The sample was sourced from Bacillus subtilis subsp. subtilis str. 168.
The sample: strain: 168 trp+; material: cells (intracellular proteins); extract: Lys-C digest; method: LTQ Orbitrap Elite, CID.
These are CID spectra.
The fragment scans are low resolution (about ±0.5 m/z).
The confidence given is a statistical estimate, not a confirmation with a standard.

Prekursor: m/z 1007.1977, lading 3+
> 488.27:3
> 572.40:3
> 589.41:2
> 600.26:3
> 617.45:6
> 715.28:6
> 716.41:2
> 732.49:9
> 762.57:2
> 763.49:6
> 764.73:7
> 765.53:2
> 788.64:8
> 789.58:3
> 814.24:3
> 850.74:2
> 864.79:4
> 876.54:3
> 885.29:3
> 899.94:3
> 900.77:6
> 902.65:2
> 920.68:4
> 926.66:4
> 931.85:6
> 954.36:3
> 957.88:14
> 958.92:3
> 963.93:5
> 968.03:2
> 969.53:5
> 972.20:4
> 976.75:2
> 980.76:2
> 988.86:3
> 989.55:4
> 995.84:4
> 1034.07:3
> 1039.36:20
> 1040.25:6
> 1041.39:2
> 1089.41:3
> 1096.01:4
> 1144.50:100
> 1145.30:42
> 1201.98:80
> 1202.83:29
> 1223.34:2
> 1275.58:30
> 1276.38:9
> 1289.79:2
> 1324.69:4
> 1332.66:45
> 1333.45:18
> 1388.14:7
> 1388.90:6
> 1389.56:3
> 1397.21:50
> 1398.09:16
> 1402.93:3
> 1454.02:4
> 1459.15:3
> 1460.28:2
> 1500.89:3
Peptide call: ILENFDPIYDATVVQRLQ[+0.9840]DAEAVTIGK (likely)
Precursor neutral mass: 3018.571 Da
Fragment annotation:
mz,ion
617.45,b_5
732.49,b_6
788.64,y_8
789.58,y_8 isotope
900.77,y_17^2
957.88,y_18^2
1039.36,y_19^2
1144.50,y_21^2
1201.98,y_22^2
1275.58,y_23^2
1332.66,y_24^2
1397.21,y_25^2
1454.02,y_26^2